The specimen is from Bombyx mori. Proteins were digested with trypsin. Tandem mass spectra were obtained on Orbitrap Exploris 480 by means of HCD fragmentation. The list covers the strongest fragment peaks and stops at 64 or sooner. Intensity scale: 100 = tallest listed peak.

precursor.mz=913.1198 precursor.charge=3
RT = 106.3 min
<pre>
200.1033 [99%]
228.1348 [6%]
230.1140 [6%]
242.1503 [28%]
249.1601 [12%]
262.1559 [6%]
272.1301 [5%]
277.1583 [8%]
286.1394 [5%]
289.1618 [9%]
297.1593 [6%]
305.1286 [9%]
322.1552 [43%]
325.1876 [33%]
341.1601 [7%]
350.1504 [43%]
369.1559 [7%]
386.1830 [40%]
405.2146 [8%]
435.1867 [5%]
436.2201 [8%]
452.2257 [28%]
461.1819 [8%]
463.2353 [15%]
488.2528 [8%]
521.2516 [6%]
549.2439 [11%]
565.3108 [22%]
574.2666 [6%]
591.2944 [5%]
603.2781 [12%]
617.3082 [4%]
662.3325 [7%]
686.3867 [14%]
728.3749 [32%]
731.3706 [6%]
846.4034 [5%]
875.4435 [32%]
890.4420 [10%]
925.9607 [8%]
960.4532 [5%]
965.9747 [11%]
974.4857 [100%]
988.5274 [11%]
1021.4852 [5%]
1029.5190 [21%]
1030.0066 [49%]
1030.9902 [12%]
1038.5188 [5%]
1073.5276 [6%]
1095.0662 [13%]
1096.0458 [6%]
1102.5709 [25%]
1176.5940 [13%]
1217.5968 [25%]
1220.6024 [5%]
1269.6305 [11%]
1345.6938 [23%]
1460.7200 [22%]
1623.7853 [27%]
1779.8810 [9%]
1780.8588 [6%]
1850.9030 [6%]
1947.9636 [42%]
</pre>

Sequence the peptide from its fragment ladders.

The precursor sits at m/z 913.1198 with charge 3+, so the neutral mass is 2736.338 Da.

Take water plus a proton (19.018) as the start and read the y series from the C-terminus:
y2 289.1618: +270.1440 = perhaps N + R (order unknown)
y3 452.2257: +163.0639 = Y
y4 565.3108: +113.0851 = L/I
y5 728.3749: +163.0641 = Y
y6 875.4435: +147.0686 = F
y7 988.5274: +113.0839 = L/I
y8 1102.5709: +114.0435 = N
y9 1217.5968: +115.0259 = D
y10 1345.6938: +128.0970 = K
y11 1460.7200: +115.0262 = D
y12 1623.7853: +163.0653 = Y
y 1779.8810: +156.0957 = perhaps R, or G + V (order unknown)
y 1850.9030: +71.0220 = A
y 1947.9636: +97.0606 = P
Step from the final y ion to the whole peptide (MH+): 789.38 = a stretch that the mass alone does not identify

Starting from a proton (1.007), the b series reads from the N-terminus:
b2 200.1033: +199.0960 = perhaps A + Q (order unknown)
b3 386.1830: +186.0797 = W
b4 549.2439: +163.0609 = Y
b5 662.3325: +113.0886 = L/I

Between the cleavages of b 662.3325 and y 1947.9636, by the precursor mass: 128.06 = Q

What the steps support is <gap 199.0960>WYLQPA<gap 156.0957>YDKDNLFYLY<gap 270.1440>; they leave the rest open. Leu and Ile weigh the same, so both are written L.

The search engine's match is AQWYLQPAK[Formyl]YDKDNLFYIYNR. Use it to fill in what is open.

199.0960: AQ, 199.096 by calculation
156.0957: K[Formyl], 156.090 by calculation
270.1440: NR, 270.144 by calculation
The whole peptide comes to 2736.334 Da, against 2736.338 measured.

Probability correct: 90%
Annotated peaks: 200.10 -> b2 | 228.13 -> AK[Formyl] internal | 242.15 -> LQ internal | 289.16 -> y2 | 322.16 -> WY-CO internal | 325.19 -> PAK[Formyl] internal | 350.15 -> WY internal | 369.16 -> b3-NH3 | 386.18 -> b3 | 405.21 -> YLQ internal | 435.19 -> K[Formyl]YD internal | 452.23 -> y3 | 463.24 -> WYL internal | 488.25 -> PAK[Formyl]Y internal | 521.25 -> a4 | 549.24 -> b4 | 565.31 -> y4 | 591.29 -> QWYL internal | 603.28 -> PAK[Formyl]YD internal | 662.33 -> b5 | 728.37 -> y5 | 731.37 -> PAK[Formyl]YDK internal | 875.44 -> y6 | 890.44 -> y13 2+ | 925.96 -> y14 2+ | 965.97 -> y15-NH3 2+ | 974.49 -> y15 2+ | 988.53 -> y7 | 1029.52 -> y16-H2O 2+ | 1030.01 -> y16-NH3 2+ | 1038.52 -> y16 2+ | 1095.07 -> y17 2+ | 1102.57 -> y8 | 1176.59 -> y18 2+ | 1217.60 -> y9 | 1269.63 -> y19 2+ | 1345.69 -> y10 | 1460.72 -> y11 | 1623.79 -> y12 | 1779.88 -> y13 | 1850.90 -> y14 | 1947.96 -> y15